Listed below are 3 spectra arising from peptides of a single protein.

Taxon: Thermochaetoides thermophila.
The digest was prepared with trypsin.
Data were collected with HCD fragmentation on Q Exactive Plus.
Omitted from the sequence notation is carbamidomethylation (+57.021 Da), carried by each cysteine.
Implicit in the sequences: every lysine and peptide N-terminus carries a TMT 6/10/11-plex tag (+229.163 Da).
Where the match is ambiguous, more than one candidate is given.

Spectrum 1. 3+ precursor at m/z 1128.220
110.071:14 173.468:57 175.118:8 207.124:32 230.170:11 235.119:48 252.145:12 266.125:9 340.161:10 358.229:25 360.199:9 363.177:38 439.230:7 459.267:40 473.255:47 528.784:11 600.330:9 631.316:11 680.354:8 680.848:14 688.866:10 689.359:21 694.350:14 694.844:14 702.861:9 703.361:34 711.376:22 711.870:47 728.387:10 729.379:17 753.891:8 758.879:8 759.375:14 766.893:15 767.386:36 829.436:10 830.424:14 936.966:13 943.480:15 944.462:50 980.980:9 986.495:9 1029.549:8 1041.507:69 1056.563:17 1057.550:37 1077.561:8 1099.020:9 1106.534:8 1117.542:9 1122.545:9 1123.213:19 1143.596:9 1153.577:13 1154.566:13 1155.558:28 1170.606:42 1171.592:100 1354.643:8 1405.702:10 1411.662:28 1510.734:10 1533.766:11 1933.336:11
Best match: QNQQTNLN(+0.98)PHQPQNVGAQNPGQQGDVQGR (0.90) / QN(+0.98)QQTNLNPHQPQNVGAQNPGQQGDVQGR (0.05)
Localization is not certain.
Peak annotations (first sequence):
  110.07 Imm-H
  175.12 y1
  207.12 PH-CO internal
  230.17 cleaved tag
  235.12 PH internal
  266.13 HQ internal
  340.16 PQN internal
  358.23 b1
  360.20 y3
  363.18 PHQ internal
  439.23 PQNV internal
  459.27 y4
  600.33 b3
  631.32 y6
  694.35 b10-H2O^2
  694.84 b10-NH3^2
  703.36 b10^2
  728.39 b4
  759.38 y7
  767.39 b11^2
  829.44 b5
  936.97 b14^2
  943.48 b6
  944.46 y9
  986.50 b15^2
  1041.51 y10
  1056.56 b7
  1106.53 y21^2
  1122.55 parent-NH3^3
  1143.60 a8
  1153.58 b8-H2O
  1154.57 b8-NH3
  1155.56 y11
  1171.59 b8
  1354.64 y13
  1405.70 b10
  1411.66 y14
  1510.73 y15
  1533.77 b11

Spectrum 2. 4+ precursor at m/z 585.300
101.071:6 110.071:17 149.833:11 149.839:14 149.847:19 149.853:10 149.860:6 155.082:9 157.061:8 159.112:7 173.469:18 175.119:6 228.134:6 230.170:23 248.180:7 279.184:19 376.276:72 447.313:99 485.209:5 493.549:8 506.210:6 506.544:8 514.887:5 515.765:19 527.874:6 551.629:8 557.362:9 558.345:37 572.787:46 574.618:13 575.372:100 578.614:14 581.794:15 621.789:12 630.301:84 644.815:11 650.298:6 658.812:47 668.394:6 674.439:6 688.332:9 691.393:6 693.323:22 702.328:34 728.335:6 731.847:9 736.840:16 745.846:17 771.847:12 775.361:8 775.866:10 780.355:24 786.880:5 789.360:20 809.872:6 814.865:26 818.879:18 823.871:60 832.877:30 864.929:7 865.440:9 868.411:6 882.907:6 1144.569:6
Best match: RNNNTSNNN(+0.98)GSSSSVQAK (0.98)
Peak annotations:
  101.07 Imm-Q
  228.13 VQ internal
  230.17 cleaved tag
  376.28 y1
  447.31 y2
  515.77 b7^2
  557.36 y3-H2O
  558.35 y3-NH3
  572.79 b8^2
  575.37 y3
  621.79 b9-NH3^2
  630.30 b9^2
  650.30 b10-NH3^2
  658.81 b10^2
  674.44 y4
  693.32 b11-H2O^2
  702.33 b11^2
  736.84 b12-H2O^2
  745.85 b12^2
  780.36 b13-H2O^2
  789.36 b13^2
  823.87 b14-H2O^2
  832.88 b14^2
  1144.57 b8

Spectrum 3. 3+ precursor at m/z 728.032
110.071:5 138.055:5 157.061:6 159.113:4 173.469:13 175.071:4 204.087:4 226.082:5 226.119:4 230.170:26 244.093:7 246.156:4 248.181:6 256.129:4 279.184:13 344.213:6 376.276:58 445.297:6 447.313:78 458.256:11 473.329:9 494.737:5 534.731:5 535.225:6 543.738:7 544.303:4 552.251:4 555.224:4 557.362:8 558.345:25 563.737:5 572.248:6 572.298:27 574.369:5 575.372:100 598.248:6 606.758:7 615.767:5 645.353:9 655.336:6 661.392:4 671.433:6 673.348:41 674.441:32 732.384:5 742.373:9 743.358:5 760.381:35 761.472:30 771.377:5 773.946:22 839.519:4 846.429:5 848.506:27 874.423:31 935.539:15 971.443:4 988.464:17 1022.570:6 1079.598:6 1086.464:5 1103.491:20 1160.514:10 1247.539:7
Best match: NNNTSNNN(+0.98)GSSSSVQAK (0.99)
Peak annotations:
  157.06 SS-H2O internal
  175.07 SS internal
  230.17 cleaved tag
  344.21 b1
  376.28 y1
  447.31 y2
  458.26 b2
  544.30 a3
  557.36 y3-H2O
  558.35 y3-NH3
  572.30 b3
  575.37 y3
  645.35 a4
  655.34 b4-H2O
  673.35 b4
  674.44 y4
  732.38 a5
  742.37 b5-H2O
  743.36 b5-NH3
  760.38 b5
  761.47 y5
  846.43 a6
  848.51 y6
  874.42 b6
  935.54 y7
  971.44 b7-NH3
  988.46 b7
  1022.57 y8
  1079.60 y9
  1086.46 b8-NH3
  1103.49 b8
  1160.51 b9
  1247.54 b10

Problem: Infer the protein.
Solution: Protein-lysine N-methyltransferase EFM4 (EFM4, G0S6J0, Chaetomium thermophilum).

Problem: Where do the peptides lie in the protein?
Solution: QNQQTNLNPHQPQNVGAQNPGQQGDVQGR (568-596), RNNNTSNNNGSSSSVQAK (943-960), NNNTSNNNGSSSSVQAK (944-960).

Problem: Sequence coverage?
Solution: Residues covered: 47; residues in the protein: 1237; coverage: 4%.